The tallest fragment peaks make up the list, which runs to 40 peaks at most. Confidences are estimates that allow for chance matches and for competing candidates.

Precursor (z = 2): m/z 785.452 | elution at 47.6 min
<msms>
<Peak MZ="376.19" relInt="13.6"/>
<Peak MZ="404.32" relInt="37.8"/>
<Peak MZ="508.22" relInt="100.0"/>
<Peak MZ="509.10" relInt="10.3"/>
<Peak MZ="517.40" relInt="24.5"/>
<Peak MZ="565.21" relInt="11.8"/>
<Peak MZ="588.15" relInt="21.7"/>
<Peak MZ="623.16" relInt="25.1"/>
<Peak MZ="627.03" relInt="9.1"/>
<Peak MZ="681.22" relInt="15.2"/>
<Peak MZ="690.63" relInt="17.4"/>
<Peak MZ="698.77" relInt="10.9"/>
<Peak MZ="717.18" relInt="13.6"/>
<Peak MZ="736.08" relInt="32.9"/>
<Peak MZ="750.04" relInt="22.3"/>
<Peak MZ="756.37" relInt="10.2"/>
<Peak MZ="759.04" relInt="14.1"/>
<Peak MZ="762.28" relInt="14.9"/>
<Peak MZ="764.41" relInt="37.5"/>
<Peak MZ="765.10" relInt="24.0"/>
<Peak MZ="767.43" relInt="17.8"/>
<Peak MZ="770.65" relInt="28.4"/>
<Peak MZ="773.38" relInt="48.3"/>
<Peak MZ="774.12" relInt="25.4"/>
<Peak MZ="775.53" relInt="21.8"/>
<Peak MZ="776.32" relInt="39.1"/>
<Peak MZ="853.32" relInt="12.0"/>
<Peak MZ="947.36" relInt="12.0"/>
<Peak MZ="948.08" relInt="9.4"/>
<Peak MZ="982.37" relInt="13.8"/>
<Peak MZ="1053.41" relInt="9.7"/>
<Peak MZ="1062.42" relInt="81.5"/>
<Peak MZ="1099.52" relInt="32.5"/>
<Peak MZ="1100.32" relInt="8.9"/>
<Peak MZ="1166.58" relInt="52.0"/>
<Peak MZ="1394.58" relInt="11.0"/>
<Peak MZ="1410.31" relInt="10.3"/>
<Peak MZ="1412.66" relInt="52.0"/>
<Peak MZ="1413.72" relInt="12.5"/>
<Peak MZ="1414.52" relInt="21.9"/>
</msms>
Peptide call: [TMTpro]-VIAETEN[Deamidated]GK[TMTpro] (0.99)
Modifications: a TMTpro tag on the N-terminus, deamidation on N7 and a TMTpro tag on K9
Molecular formula: C56[13C]14H118N12[15N]4O23
Bonds covered: 6 of 8
From protein: Myosin-6 (MYH6, P13533)
Location: 59-67
Observed mass: 1568.889 Da
Order taken from the database: T5-E6, G8-K9
Ion assignments: 376.19 a1, 404.32 b1, 508.22 y2, 509.10 y2 M+1, 517.40 b2, 588.15 b3, 623.16 y3, 717.18 b4, 776.32 precursor-H2O++, 853.32 y5, 947.36 b6, 982.37 y6, 1053.41 y7, 1062.42 b7, 1166.58 y8

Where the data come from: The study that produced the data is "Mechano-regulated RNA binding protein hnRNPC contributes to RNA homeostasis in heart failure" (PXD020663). Sample origin: Homo sapiens. Proteolysis was carried out with trypsin. MS/MS on Orbitrap Fusion Lumos, fragmentation by CID. Fragments were measured at unit resolution, so match them within 0.5 m/z.